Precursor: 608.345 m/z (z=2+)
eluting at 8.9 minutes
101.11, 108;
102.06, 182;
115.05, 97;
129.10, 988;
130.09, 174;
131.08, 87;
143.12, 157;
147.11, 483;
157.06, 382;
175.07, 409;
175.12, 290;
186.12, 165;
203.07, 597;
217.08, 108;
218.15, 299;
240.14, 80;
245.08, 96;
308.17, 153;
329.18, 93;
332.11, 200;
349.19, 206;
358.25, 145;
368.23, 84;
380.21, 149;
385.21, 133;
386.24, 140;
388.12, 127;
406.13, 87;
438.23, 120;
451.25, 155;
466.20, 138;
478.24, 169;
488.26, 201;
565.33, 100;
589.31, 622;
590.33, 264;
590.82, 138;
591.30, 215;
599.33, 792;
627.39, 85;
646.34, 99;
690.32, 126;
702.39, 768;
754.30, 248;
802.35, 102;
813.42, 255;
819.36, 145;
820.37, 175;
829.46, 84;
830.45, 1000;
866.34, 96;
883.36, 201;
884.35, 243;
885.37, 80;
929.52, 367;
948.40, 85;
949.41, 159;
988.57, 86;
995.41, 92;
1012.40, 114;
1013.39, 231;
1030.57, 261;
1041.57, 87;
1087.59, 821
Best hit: KGTVQLTANQR
Conf.: 99%
Close rivals: nothing close
Molecular formula: C50H90N18O17 | Calculated mass: 1214.6731 Da | Cleavages seen: 8 of 10 | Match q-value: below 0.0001 | From protein: Ribosome maturation protein SDO1 (MMP0250, Q6M0M0) | Location: 82-92 | Organism: Methanococcus maripaludis | Measured neutral mass: 1214.675 Da | Order taken from the database: A8-Q10
Peaks accounted for: 101.11: a1, 175.12: y1, 186.12: b2, 329.18: internal-TVQ, 358.25: a4, 368.23: b4-H2O, 386.24: b4, 488.26: y4, 589.31: y5, 599.33: precursor-H2O(2+), 627.39: b6, 702.39: y6, 813.42: y7-NH3, 830.45: y7, 929.52: y8, 1030.57: y9, 1041.57: b10, 1087.59: y10
Probable second peptide in the scan: SDEEM(+15.99)EEMAK, charge 2, m/z 607.73; its peaks: 147.11: y1, 203.07: b2, 218.15: y2, 332.11: b3, 349.19: y3, 478.24: y4, 883.36: y7, 1012.40: y8

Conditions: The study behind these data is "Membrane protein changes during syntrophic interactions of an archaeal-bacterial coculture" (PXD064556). Species in the dataset: Nitratidesulfovibrio vulgaris str. Hildenborough and Methanococcus maripaludis S2. Protease for the digest: trypsin. Precursors were fragmented using HCD; instrument: Orbitrap Exploris 480.